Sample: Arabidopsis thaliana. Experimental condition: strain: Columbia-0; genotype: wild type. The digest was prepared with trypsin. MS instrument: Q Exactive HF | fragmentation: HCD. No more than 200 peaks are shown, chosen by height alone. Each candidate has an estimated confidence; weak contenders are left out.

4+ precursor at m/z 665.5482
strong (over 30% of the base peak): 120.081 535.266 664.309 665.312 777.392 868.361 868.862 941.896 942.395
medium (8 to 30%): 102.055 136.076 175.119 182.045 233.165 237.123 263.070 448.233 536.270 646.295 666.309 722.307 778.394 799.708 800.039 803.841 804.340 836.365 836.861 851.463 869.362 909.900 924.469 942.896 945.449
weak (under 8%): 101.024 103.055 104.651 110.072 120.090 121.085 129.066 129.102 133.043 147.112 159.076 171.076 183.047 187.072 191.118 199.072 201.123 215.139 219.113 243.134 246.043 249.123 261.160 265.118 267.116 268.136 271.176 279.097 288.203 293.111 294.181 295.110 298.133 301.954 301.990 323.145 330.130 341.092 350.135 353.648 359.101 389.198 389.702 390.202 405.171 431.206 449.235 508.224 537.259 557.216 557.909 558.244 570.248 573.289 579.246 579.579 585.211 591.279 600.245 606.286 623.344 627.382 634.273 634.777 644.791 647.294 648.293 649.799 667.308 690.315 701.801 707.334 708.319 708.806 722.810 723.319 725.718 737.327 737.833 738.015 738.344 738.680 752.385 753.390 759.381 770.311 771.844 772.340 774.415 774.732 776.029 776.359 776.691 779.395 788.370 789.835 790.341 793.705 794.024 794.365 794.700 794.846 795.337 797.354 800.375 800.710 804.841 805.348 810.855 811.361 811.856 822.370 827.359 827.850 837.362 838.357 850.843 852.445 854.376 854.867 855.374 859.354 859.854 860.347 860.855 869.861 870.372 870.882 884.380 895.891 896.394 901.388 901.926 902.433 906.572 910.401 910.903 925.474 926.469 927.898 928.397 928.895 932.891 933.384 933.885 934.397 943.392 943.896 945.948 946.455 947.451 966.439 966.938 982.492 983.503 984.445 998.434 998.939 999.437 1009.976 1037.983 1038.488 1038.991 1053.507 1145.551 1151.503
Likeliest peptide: DM(+15.99)ANHGQSGERPFYEFLESC(+57.02)LR
Reliability: high
Mods: oxidation on M2 and carbamidomethylation on C20
Elemental formula: C113H167N33O38S2
Calculated mass: 2658.1591 Da
Error: +1.7 ppm
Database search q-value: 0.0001
Protein: Coatomer subunit gamma (At4g34450, Q0WW26)
Protein positions: 244-265
Measured neutral mass: 2658.164 Da
Assigned peaks: 120.081 (Imm-F), 868.361 (b15^2+), 535.266 (y4), 868.862 (b15^2+ 13C), 941.896 (b16^2+), 777.392 (y6), 942.395 (b16^2+ 13C), 869.362 (b15^2+ 13C2), 136.076 (Imm-Y), 942.896 (b16^2+ 13C2), 536.270 (y4 13C), 803.841 (b14^2+), 102.055 (Imm-E), 778.394 (y6 13C), 175.119 (y1), 646.295 (y5-H2O), 448.233 (y3), 800.039 (y20^3+ 13C), 804.340 (b14^2+ 13C), 722.307 (b13^2+), 924.469 (y7), 799.708 (y20^3+), 233.165 (int FL-CO), 263.070 (b2), 945.449 (y15^2+), 722.810 (b13^2+ 13C), 943.392 (b16^2+ 13C3), 869.861 (b15^2+ 13C3), 800.375 (y20^3+ 13C2), 945.948 (y15^2+ 13C), 288.203 (y2), 738.344 (y18^3+ 13C), 243.134 (int LE), 121.085 (Imm-F 13C), 859.854 (b15-H2O^2+ 13C), 859.354 (b15-H2O^2+), 998.939 (b17^2+ 13C), 804.841 (b14^2+ 13C2), 946.455 (y15^2+ 13C2), 1037.983 (y17^2+), 933.384 (b16-NH3^2+), 110.072 (Imm-H), 215.139 (int LE-CO), 998.434 (b17^2+), 933.885 (b16-NH3^2+ 13C), 901.926 (y14^2+), 647.294 (y5-H2O 13C), 738.015 (y18^3+), 1038.488 (y17^2+ 13C), 199.072 (b2-CH4SO), 925.474 (y7 13C), 902.433 (y14^2+ 13C), 999.437 (b17^2+ 13C2), 261.160 (int FL), 779.395 (y6 13C2), 932.891 (b16-H2O^2+), 389.198 (y6^2+), 1038.991 (y17^2+ 13C2), 800.710 (y20^3+ 13C3), 268.136 (y4^2+), 776.029 (y19^3+), 579.579 (b15^3+ 13C), 323.145 (int ANH), 585.211 (b5), 271.176 (y2-NH3), 805.348 (b14^2+ 13C3), 648.293 (y5-H2O 13C2), 1053.507 (y8), 738.680 (y18^3+ 13C2), 579.246 (b15^3+), 776.359 (y19^3+ 13C), 133.043 (Imm-C(cam)), 557.216 (a5), 293.111 (b5^2+), 926.469 (y7 13C2), 600.245 (b11^2+), 390.202 (int EFL), 449.235 (y3 13C), 776.691 (y19^3+ 13C2), 759.381 (y6-H2O), 389.702 (y6^2+ 13C), 431.206 (y3-NH3)
Apparently also in the isolation window: GEYMVESLEFK/2 at m/z 666.31, with 147.112 (y1), 187.072 (b2), 294.181 (y2), 350.135 (b3), 623.344 (y5), 752.385 (y6), 982.492 (y8), 1145.551 (y9)